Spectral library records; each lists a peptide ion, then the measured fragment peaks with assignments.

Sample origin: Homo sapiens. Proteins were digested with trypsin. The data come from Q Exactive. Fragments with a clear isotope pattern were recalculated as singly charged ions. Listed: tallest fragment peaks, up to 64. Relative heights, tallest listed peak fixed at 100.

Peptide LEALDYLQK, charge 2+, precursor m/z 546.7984
```
102.055=8 <immonium E>
104.053=28
110.071=7
120.081=26
129.102=49 <y1-H2O>
130.086=11 <y1-NH3>
133.043=3
136.075=17 <immonium Y>
147.112=42 <y1>
155.081=6
157.097=40
165.055=7
167.019=4
173.092=8
175.119=9
182.081=12
185.128=3
185.165=3
197.129=2
197.164=2
201.087=7
201.123=5
207.112=4
215.138=34 <a2>
217.136=13
231.097=4
240.170=6
242.186=10
243.134=18 <b2>
245.131=23
258.144=9 <y2-NH3>
260.142=9
260.196=66
271.110=7
275.170=7 <y2>
288.137=95
300.156=4 <internal ALD>
314.170=5 <b3>
358.215=4
373.226=3
388.253=8 <y3>
391.236=45
392.179=4 <internal LDY>
401.222=6
435.225=2
463.223=6
476.265=6
482.307=5
504.320=100
530.299=14
536.317=4
538.783=8
551.319=5 <y4>
605.306=4
665.360=3
666.348=8 <y5>
752.365=7
779.400=9
780.416=6
809.396=23
850.464=22 <y7>
892.480=6
922.479=14
979.505=7 <y8>
```
Estimated probability: 99%